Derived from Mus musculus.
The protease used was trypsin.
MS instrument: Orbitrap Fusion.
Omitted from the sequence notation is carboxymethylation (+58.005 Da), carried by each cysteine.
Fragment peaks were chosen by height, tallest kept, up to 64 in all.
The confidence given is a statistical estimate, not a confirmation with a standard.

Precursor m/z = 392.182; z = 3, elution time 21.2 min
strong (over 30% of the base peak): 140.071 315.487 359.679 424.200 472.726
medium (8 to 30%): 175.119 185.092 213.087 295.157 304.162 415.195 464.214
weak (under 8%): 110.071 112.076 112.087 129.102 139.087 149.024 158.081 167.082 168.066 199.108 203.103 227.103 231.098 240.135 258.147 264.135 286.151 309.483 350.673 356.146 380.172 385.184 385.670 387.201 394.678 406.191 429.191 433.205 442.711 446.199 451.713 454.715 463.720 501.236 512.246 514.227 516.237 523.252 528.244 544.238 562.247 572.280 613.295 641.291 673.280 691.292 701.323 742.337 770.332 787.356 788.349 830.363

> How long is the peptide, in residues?
Residue count: 9.

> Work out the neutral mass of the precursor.
Using (m/z − 1.00728) × 3, the mass is 1173.524 Da.

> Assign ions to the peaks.
175.119,y1 +R
304.162,y2 +E
433.205,y3 +E
295.157,y4^2 +R
359.679,y5^2 +E
424.200,y6^2 +E
472.726,y7^2 +P
315.487,y7^3
523.252,y8^2 +T
231.098,b2 +ET
742.337,b6
286.151,y2-H2O
415.195,y3-H2O
572.280,y4-NH3
701.323,y5-NH3
350.673,y5-H2O^2
830.363,y6-NH3
463.720,y7-H2O^2
464.214,y7-NH3^2
213.087,b2-H2O
203.103,a2
199.108,int. TP
227.103,int. PE
356.146,int. PEE
512.246,int. PEER
544.238,int. EERE
641.291,int. PEERE
770.332,int. PEEREE
112.087,immonium R-NH3

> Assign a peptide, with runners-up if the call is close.
ETPEEREER
Probability: 99%